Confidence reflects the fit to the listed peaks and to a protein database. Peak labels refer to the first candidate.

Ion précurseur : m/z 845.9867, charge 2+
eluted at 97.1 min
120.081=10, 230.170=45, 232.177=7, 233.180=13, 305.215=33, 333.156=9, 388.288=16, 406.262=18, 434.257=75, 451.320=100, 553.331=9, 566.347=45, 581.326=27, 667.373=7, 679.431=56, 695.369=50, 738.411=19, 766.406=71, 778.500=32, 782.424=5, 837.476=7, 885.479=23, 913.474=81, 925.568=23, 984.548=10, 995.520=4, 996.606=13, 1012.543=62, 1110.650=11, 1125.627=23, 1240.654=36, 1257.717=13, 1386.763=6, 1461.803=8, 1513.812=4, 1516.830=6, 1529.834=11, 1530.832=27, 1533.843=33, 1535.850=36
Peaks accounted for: 120.081 -> immonium F, 305.215 -> tag ion, 333.156 -> internal FNA, 406.262 -> a1, 434.257 -> b1, 451.320 -> y1, 553.331 -> a2, 566.347 -> y2, 581.326 -> b2, 667.373 -> a3, 679.431 -> y3, 695.369 -> b3, 738.411 -> a4, 766.406 -> b4, 778.500 -> y4, 837.476 -> precursor-NH3++, 885.479 -> a5, 913.474 -> b5, 925.568 -> y5, 984.548 -> a6, 995.520 -> b6-NH3, 996.606 -> y6, 1012.543 -> b6, 1110.650 -> y7, 1125.627 -> b7, 1240.654 -> b8, 1257.717 -> y8
Best hit: (tmtpro)-EFNAFVLDK(tmtpro) (firm, 99%)
Calculated monoisotopic mass: 1689.9587 Da; Share of listed intensity explained: 80%; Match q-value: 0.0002; Source protein: Periodic tryptophan protein 2 homolog (PWP2, Q15269); Position in protein: 130-138; Species: Homo sapiens; Order not fixed by the main ion series: none

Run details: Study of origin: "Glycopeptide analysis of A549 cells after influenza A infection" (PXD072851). Recorded for this sample: organism: Homo sapiens; influenza A virus; strain: A549; material: cells; fraction: F14. The proteins underwent trypsin digestion. Fragmentation by HCD.